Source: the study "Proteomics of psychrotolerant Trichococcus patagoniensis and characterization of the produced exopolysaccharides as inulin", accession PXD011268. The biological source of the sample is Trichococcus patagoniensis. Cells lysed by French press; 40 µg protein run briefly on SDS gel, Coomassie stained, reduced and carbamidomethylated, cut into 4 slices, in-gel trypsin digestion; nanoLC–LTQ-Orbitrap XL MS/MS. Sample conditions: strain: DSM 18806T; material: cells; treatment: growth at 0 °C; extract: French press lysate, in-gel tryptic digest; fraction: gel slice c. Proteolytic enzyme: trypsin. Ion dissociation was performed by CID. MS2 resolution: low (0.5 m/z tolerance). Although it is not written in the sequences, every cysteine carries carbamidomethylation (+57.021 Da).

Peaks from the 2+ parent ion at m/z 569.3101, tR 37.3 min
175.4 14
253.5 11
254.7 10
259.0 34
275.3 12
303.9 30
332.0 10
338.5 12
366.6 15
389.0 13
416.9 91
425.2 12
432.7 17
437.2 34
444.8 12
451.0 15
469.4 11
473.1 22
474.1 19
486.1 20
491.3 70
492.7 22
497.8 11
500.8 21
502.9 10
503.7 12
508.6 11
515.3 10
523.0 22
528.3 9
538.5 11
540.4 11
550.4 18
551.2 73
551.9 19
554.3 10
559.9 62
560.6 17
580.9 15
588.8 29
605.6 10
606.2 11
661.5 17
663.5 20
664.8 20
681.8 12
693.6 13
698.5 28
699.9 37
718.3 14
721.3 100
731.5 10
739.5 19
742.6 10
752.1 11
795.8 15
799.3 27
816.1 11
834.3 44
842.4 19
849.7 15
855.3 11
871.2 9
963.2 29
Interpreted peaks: {"y6": 721.3, "y7": 834.3, "y8^2+": 491.3, "b3": 303.9, "b4": 416.9, "b8-17": 799.3, "a4": 389.0, "parent-18^2+": 559.9}
Proposed peptides:
1. GVFLGNEVFR, probability 0.99
Modifications: none | Formula: C53H80N14O14 | Error: +6.9 ppm | Share of listed intensity explained: 31% | Backbone bonds with an ion: 3 of 9 | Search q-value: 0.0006 | From protein: Heme chaperone HemW (C8U37_107100, A0A2T5ILM3) | Precursor neutral mass: 1136.606 Da | Order not fixed by the main ion series: G1-V2, G5-R10